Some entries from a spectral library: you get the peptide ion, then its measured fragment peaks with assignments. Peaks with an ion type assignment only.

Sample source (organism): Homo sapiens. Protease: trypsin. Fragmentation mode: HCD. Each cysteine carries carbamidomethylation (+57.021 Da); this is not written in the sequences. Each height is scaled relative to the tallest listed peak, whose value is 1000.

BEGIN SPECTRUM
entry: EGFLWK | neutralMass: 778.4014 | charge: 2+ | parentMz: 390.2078
peak 650.366 / 206 y5;
peak 593.344 / 179 y4;
peak 504.259 / 28 int(GFLW);
peak 446.276 / 1000 y3;
peak 381.694 / 213 p-NH3++;
peak 334.139 / 66 b3;
peak 333.192 / 851 y2;
peak 318.181 / 106 int(GFL);
peak 316.166 / 138 y2-NH3;
peak 316.129 / 48 b3-H2O;
peak 315.182 / 52 y2-H2O;
peak 297.175 / 124 y4++;
peak 187.071 / 166 b2;
peak 169.061 / 93 b2-H2O;
peak 159.092 / 249 imm W;
peak 147.113 / 493 y1;
peak 130.086 / 265 y1-NH3;
peak 129.102 / 308 y1-H2O;
peak 120.081 / 703 imm F
END SPECTRUM
Certainty: 0.99

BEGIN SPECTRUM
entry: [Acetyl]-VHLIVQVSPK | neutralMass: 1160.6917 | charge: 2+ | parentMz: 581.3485
peak 883.552 / 351 y8;
peak 770.473 / 415 y7;
peak 752.456 / 44 y7-H2O;
peak 657.393 / 223 y6;
peak 604.379 / 40 b5;
peak 572.342 / 41 p-H2O++;
peak 511.310 / 121 y9++ 13C;
peak 510.812 / 97 y9++;
peak 505.308 / 145 b4;
peak 463.301 / 100 int(HLIV);
peak 430.261 / 52 y4;
peak 412.256 / 33 y4-H2O;
peak 392.226 / 346 b3;
peak 364.232 / 44 a3;
peak 341.217 / 62 int(IVQ);
peak 331.195 / 250 y3;
peak 279.143 / 1000 b2;
peak 261.132 / 94 b2-H2O;
peak 251.148 / 242 a2;
peak 244.164 / 334 y2;
peak 228.133 / 103 int(VQ);
peak 226.154 / 118 y2-H2O;
peak 185.090 / 36 int(SP);
peak 147.112 / 58 y1;
peak 130.086 / 32 y1-NH3;
peak 129.102 / 226 y1-H2O;
peak 110.071 / 704 imm H
END SPECTRUM
Certainty: 0.99

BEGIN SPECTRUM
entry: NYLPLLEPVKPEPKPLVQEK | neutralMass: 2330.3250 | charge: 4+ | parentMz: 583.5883
peak 1164.656 / 351 y10;
peak 938.571 / 224 y8;
peak 922.554 / 242 y16++;
peak 866.005 / 511 y15++;
peak 809.965 / 266 b14++;
peak 809.463 / 216 y14++;
peak 800.457 / 208 y14-H2O++;
peak 744.941 / 846 y13++;
peak 713.421 / 518 y6;
peak 685.418 / 246 y18+++;
peak 647.718 / 1000 y17+++;
peak 646.881 / 105 y11++;
peak 486.039 / 116 y17++++;
peak 454.268 / 151 int(EPVK);
peak 453.273 / 198 int(PLLE);
peak 391.197 / 460 b3;
peak 357.213 / 108 y6++;
peak 325.224 / 179 int(PVK);
peak 324.228 / 225 int(LPL);
peak 278.113 / 373 b2;
peak 250.118 / 846 a2;
peak 147.113 / 148 y1
END SPECTRUM
Certainty: 0.99

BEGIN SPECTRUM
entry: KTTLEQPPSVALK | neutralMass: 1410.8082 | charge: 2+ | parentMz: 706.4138
peak 1283.722 / 152 y12;
peak 1265.736 / 157 b12;
peak 1182.672 / 209 y11;
peak 1152.629 / 175 b11;
peak 1081.608 / 112 b10;
peak 1064.608 / 20 y10-NH3;
peak 968.557 / 131 y9;
peak 950.530 / 22 y9-H2O;
peak 839.504 / 135 y8;
peak 822.476 / 234 y8-NH3;
peak 821.499 / 63 y8-H2O;
peak 798.438 / 21 b7;
peak 711.443 / 1000 y7;
peak 701.387 / 253 b6;
peak 697.912 / 30 p-NH3++;
peak 697.417 / 28 p-H2O++;
peak 693.429 / 22 y7-H2O;
peak 684.362 / 148 b6-NH3;
peak 683.379 / 77 b6-H2O;
peak 614.393 / 63 y6;
peak 573.328 / 150 b5;
peak 555.318 / 63 b5-H2O;
peak 517.338 / 24 y5;
peak 472.239 / 14 int(TLEQ);
peak 452.256 / 25 int(PPSVA);
peak 445.231 / 29 int(TTLE);
peak 444.285 / 76 b4;
peak 430.307 / 24 y4;
peak 381.216 / 23 int(PPSV);
peak 331.237 / 133 y3;
peak 331.201 / 26 b3;
peak 282.145 / 14 int(PPS);
peak 260.198 / 124 y2;
peak 258.112 / 16 int(EQ);
peak 243.136 / 15 int(LE);
peak 230.151 / 119 b2;
peak 213.124 / 14 b2-NH3;
peak 212.141 / 81 b2-H2O;
peak 195.114 / 20 int(PP);
peak 185.130 / 20 int(AL);
peak 147.114 / 201 y1;
peak 130.087 / 107 y1-NH3;
peak 129.103 / 411 y1-H2O
END SPECTRUM
Certainty: 0.99